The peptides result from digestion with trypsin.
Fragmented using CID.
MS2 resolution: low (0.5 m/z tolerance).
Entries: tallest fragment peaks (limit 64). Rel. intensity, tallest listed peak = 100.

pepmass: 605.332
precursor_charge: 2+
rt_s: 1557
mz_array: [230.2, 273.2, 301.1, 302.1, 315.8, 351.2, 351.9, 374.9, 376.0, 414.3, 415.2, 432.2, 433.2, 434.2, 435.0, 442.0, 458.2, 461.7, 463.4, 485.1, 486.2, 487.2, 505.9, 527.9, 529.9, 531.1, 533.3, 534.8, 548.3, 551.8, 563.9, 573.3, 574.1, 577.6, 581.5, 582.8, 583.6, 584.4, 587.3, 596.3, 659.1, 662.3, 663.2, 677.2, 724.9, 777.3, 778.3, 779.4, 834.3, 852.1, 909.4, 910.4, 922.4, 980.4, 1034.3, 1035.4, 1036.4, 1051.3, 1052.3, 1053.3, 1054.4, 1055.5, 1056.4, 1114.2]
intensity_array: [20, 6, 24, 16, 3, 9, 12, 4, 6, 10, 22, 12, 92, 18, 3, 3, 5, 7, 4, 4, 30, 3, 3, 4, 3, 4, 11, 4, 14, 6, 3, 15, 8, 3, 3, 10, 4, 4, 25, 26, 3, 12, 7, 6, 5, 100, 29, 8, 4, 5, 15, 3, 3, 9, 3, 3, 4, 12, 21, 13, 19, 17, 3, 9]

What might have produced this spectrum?
(+229.16)-AMTEDGK(+229.16)
ID confidence: confident
Alternatives: -

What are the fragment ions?
- a1, 273.2
- b1, 301.1
- b2-H2O, 414.3
- y2-H2O, 415.2
- b2, 432.2
- y2, 433.2
- y2+i, 434.2
- b3, 533.3
- y3, 548.3
- parent-H2O²⁺, 596.3
- b4, 662.3
- y4, 677.2
- b5, 777.3
- y5, 778.3
- y5+i, 779.4
- b6, 834.3
- y6, 909.4
- y6+i, 910.4

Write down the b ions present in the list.
b1, b2, b3, b4, b5 and b6.

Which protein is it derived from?
Pre-mRNA-splicing factor ATP-dependent RNA helicase PRP16 (Dhx38, Q80X98, Mus musculus), residues 491 to 497 (not unique: other genes encoding it, 1).

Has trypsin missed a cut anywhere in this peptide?
The peptide contains none.